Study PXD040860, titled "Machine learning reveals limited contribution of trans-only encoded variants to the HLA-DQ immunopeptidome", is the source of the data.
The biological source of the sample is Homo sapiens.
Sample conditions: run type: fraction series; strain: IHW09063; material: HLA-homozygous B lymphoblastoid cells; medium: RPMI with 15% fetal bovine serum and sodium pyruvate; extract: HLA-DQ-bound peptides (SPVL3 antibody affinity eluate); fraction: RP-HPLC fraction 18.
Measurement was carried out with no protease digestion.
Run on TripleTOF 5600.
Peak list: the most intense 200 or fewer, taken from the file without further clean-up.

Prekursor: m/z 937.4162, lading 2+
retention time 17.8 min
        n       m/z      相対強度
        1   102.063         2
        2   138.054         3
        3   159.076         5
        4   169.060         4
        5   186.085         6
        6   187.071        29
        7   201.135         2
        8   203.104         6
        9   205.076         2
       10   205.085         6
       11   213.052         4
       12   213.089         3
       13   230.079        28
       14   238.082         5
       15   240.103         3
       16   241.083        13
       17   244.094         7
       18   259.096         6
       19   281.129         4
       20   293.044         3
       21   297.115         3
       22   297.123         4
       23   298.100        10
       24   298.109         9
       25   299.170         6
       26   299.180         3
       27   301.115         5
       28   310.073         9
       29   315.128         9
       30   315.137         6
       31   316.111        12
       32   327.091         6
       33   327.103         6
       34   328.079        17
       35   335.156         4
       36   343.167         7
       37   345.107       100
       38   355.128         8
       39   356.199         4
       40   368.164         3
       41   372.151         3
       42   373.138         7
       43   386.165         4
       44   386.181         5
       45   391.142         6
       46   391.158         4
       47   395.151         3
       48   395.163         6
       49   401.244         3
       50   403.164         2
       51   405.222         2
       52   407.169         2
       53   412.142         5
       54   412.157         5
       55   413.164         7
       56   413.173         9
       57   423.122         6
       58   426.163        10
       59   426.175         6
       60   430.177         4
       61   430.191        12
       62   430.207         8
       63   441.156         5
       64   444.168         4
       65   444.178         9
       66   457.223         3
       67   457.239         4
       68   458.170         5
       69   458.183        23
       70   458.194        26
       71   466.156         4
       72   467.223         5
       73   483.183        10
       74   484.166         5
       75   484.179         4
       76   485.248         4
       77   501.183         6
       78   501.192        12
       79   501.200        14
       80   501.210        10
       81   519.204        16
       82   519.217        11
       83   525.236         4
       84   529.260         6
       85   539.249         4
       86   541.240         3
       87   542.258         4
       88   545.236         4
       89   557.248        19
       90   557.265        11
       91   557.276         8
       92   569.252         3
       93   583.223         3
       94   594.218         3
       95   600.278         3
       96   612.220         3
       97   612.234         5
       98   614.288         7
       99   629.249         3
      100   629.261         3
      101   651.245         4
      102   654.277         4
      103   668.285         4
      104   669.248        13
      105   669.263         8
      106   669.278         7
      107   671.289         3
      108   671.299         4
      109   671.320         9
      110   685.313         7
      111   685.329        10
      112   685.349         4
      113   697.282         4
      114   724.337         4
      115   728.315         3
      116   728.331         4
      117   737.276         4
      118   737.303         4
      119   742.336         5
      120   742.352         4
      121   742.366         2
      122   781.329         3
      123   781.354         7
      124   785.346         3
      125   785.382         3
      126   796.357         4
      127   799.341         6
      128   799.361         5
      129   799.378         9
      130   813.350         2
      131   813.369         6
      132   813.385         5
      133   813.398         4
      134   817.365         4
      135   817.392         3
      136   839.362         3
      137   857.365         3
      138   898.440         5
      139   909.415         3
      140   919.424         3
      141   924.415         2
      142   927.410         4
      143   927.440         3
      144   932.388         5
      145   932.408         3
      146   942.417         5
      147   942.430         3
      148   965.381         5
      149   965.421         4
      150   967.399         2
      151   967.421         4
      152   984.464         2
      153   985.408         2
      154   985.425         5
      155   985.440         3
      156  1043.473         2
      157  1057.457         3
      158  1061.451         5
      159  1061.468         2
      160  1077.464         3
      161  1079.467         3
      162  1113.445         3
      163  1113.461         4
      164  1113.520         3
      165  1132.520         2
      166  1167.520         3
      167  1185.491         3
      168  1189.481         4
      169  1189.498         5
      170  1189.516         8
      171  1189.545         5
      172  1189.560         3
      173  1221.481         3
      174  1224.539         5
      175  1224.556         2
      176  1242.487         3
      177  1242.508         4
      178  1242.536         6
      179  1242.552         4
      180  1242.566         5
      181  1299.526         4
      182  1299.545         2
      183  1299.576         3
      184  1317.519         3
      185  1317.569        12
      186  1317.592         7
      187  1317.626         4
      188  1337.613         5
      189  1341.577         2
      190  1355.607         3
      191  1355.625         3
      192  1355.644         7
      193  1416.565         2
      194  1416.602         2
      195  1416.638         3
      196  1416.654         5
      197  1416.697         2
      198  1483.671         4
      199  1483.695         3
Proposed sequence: DNDIVQGAEDQGIQGEEG
Certainty: 0.99
Elemental formula: C74H116N22O35 | Theoretical neutral mass: 1872.7973 Da | Explained intensity: 44% | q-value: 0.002 | From protein: Golgi integral membrane protein 4 (GOLIM4, O00461) | Observed mass: 1872.818 Da | Order not fixed by the main ion series: D1-N2, G15-E16, E17-G18
Fragment assignments:
m/z 345.107: b3
m/z 187.071: y2-H2O
m/z 230.079: b2
m/z 458.183: b4
m/z 328.079: b3-NH3
m/z 519.204: y5
m/z 241.083: int EE-H2O
m/z 430.191: a4
m/z 501.192: y5-H2O
m/z 1317.569: y13
m/z 316.111: y3-H2O
m/z 557.265: b5
m/z 444.178: int AEDQ
m/z 315.128: int QGE
m/z 671.320: y7-H2O
m/z 1355.644: b13
m/z 373.138: y4-H2O
m/z 614.288: y6-H2O
m/z 343.167: int NDI
m/z 685.313: b6
m/z 244.094: int DQ
m/z 529.260: a5
m/z 186.085: int QG
m/z 327.091: b3-H2O
m/z 299.170: int QGI
m/z 1242.536: b12
m/z 259.096: int EE
m/z 205.085: y2
m/z 813.369: b8
m/z 391.142: y4
m/z 441.156: b4-NH3
m/z 301.115: int DQG
m/z 742.336: b7
m/z 799.361: y8-H2O
m/z 1224.539: b12-H2O
m/z 942.417: b9
m/z 932.388: y9
m/z 1189.498: y12
m/z 1061.451: y10
m/z 1337.613: b13-H2O
m/z 1416.654: y14
m/z 213.052: b2-NH3
m/z 297.123: int QGE-H2O
m/z 539.249: b5-H2O
m/z 796.357: b8-NH3
m/z 817.365: y8
m/z 668.285: b6-NH3
m/z 356.199: int VQGA
m/z 1483.671: b14
m/z 386.165: int QGAE
m/z 724.337: b7-H2O
m/z 1185.491: b11
m/z 785.382: a8
m/z 1057.457: b10
m/z 1167.520: b11-H2O
m/z 1132.520: y11
m/z 924.415: b9-H2O
m/z 1043.473: y10-H2O
m/z 1299.545: y13-H2O